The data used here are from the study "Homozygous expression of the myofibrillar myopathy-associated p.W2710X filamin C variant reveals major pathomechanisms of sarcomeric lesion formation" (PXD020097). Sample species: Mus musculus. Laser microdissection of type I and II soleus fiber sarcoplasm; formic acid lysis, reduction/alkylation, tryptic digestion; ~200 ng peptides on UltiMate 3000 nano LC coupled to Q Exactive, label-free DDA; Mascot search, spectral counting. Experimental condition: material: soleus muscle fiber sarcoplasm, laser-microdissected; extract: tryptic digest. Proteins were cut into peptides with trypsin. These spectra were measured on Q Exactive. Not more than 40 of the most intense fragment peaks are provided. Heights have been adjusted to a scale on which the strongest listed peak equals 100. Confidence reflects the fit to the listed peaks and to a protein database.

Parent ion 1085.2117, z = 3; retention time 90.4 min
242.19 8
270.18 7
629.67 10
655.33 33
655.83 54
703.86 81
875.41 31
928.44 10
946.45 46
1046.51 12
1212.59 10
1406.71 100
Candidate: (cam)-VLSGSSSEAAVPSVC(cam)FLVPPPNQEAQEAVAR, probability 0.40
Peak labels: 1212.59: y11, 655.33: y12²⁺, 1406.71: y13, 703.86: y13²⁺, 270.18: b2, 875.41: b9, 946.45: b10, 928.44: b10-H2O, 242.19: a2